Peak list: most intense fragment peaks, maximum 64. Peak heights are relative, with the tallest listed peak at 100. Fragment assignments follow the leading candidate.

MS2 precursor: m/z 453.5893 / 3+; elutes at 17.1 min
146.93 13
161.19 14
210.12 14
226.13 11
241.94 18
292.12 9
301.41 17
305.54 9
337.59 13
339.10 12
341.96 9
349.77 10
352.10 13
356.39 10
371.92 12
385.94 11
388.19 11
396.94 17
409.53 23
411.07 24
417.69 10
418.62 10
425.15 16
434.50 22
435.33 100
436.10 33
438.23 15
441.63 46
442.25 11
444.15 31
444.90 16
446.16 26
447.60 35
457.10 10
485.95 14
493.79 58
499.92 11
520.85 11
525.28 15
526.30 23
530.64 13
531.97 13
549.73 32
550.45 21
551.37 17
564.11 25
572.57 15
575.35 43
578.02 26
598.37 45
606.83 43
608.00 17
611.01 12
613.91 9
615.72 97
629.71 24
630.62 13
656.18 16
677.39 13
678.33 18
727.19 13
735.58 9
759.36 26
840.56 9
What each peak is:
y1 +K 146.93
y4 +AID 446.16
y5 +E 575.35
y8++ +ALK 444.15
y9++ +V 493.79
y11++ +ED 615.72
b10++ 549.73
b11++ +D 606.83
b5-H2O 525.28
p-H2O+++ 447.60
Shortlist:
#1 KEDVALKEAIDK - 0.99
Mods: none
Chemical formula: C59H103N15O21
Theoretical neutral mass: 1357.7453 Da
Intensity explained: 29%
Bond coverage: 7 of 11
Protein's organism: Trichococcus patagoniensis
Order not shown by the fragments: E2-D3, A5-K7, A9-I10

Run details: Sampled organism(s): Trichococcus patagoniensis. Recorded for this sample: strain: DSM 18806T; material: cells; treatment: growth at 30 °C; extract: French press lysate, in-gel tryptic digest; fraction: gel slice c. Proteins were digested with trypsin. Fragment spectra were generated by CID and measured on LTQ Orbitrap. Fragment m/z values are accurate only to about 0.5.